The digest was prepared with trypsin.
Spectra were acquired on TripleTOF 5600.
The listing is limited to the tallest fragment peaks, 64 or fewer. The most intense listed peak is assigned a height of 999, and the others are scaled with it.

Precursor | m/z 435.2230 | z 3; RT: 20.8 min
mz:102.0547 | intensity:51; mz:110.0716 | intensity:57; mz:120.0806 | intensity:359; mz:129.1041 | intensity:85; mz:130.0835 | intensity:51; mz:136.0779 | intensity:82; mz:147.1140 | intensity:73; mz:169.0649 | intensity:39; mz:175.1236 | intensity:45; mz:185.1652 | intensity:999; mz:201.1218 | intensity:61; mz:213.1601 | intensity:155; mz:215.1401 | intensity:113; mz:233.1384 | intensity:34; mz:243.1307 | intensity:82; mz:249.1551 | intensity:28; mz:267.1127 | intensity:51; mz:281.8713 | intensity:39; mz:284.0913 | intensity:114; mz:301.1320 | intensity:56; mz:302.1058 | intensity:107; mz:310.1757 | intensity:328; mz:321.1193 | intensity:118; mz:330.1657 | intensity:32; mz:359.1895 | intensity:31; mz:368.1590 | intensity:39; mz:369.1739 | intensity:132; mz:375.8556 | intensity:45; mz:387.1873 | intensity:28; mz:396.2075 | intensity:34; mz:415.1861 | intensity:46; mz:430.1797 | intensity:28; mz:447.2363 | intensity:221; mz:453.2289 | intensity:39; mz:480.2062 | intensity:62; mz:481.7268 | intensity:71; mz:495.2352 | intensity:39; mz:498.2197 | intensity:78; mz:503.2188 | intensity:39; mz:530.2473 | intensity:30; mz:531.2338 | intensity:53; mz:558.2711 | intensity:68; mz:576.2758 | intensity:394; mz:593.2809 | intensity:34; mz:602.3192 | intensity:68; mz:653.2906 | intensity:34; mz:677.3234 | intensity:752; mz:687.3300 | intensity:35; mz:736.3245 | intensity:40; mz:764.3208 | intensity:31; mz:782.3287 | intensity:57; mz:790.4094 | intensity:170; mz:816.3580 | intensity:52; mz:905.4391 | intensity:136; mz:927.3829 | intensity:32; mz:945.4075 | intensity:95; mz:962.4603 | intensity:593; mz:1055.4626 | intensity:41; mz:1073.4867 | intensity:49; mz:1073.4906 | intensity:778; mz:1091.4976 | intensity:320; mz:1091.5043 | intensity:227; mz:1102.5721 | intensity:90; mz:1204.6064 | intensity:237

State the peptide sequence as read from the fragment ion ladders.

Since the precursor at m/z 435.2230 has charge 3+, its neutral mass is 1302.647 Da.

y ions, from the C-terminus, starting at water plus a proton (19.018):
y1 147.1140: +128.0962 = K
y2 310.1757: +163.0617 = Y
y3 447.2363: +137.0606 = H
y4 576.2758: +129.0395 = E
y5 677.3234: +101.0476 = T
y6 790.4094: +113.0860 = L/I
y7 905.4391: +115.0297 = D
y8 962.4603: +57.0212 = G
y9 1091.4976: +129.0373 = E
Difference between MH+ and the last y ion: 212.16 = a gap consistent with L/I + V

The steps fix (212.16 Da)EGDLTEHYK, where a mass stands for residues that they leave open. Each L may be isoleucine.

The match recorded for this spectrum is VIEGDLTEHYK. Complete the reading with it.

The gap of 212.16 is VI, calculated 212.152.
The whole peptide comes to 1302.646 Da, against 1302.647 measured.

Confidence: 0.99
Ions assigned: 102.0547 = imm(E) | 110.0716 = imm(H) | 129.1041 = y1-H2O | 136.0779 = imm(Y) | 147.1140 = y1 | 185.1652 = a2 | 213.1601 = b2 | 215.1401 = int LT | 301.1320 = int HY | 310.1757 = y2 | 330.1657 = y5-H2O^2 | 368.1590 = int TEH | 387.1873 = int GDLT | 415.1861 = int IEGD | 447.2363 = y3 | 453.2289 = y7^2 | 481.7268 = y8^2 | 558.2711 = y4-H2O | 576.2758 = y4 | 677.3234 = y5 | 790.4094 = y6 | 905.4391 = y7 | 962.4603 = y8 | 1073.4906 = y9-H2O | 1091.4976 = y9 | 1204.6064 = y10